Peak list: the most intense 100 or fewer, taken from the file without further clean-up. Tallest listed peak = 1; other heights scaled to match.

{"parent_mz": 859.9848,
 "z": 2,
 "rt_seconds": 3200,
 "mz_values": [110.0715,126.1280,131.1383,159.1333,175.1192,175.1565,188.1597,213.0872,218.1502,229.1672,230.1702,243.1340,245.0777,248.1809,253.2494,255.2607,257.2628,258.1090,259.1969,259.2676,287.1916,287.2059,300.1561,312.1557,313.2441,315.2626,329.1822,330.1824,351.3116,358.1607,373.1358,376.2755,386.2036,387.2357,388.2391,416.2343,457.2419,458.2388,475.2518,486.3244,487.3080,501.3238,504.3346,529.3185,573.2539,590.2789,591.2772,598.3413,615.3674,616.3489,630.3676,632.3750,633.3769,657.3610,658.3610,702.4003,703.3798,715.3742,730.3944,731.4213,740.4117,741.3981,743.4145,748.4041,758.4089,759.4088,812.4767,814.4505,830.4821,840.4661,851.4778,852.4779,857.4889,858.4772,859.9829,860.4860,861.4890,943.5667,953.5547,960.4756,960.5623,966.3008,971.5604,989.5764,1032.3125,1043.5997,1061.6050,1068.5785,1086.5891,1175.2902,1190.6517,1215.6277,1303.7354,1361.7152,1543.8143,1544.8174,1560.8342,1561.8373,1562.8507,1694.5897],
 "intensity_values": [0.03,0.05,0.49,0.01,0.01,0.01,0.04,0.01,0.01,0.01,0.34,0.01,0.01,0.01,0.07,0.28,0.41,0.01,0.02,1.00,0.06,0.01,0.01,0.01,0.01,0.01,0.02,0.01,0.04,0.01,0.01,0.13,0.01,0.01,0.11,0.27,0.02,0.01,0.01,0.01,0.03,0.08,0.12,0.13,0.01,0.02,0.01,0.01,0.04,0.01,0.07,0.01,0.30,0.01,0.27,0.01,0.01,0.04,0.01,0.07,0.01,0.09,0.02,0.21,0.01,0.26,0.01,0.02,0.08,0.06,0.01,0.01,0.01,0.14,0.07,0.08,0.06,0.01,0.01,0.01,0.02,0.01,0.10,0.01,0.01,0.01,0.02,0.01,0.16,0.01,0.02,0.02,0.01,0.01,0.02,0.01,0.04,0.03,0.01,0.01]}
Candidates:
- [+229.1629]-GELETVLDEQK[+229.1629] | confident, 99%
Monoisotopic mass: 1717.9504 Da; Intensity explained: 58%; Protein: p54 protein (p54, O49927); Location: 249-259; Observed mass: 1717.955 Da
Peaks accounted for:
376.2755  y1
504.3346  y2
633.3769  y3
748.4041  y4
960.5623  y6
1061.6050  y7
1190.6517  y8
1303.7354  y9
287.1916  b1
416.2343  b2
529.3185  b3
658.3610  b4
759.4088  b5
971.5604  b7
1086.5891  b8
1215.6277  b9
486.3244  y2-H2O
487.3080  y2-NH3
615.3674  y3-H2O
616.3489  y3-NH3
730.3944  y4-H2O
1043.5997  y7-H2O
741.3981  b5-H2O
840.4661  b6-H2O
953.5547  b7-H2O
1068.5785  b8-H2O
259.1969  a1
388.2391  a2
501.3238  a3
630.3676  a4
943.5667  a7
859.9829  precursor²⁺
243.1340  internal EL
245.0777  internal DE
258.1090  internal EQ
358.1607  internal LDE
373.1358  internal DEQ
230.1702  tag ion
126.1280  reporter
131.1383  reporter
860.4860  precursor²⁺ 13C

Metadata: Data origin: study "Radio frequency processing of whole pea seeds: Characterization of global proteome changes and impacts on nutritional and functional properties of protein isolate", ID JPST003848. Sample: Lathyrus oleraceus subsp. oleraceus. Sample details: material: seed protein isolate. Cleavage enzyme: trypsin. Analysis was carried out on Q Exactive.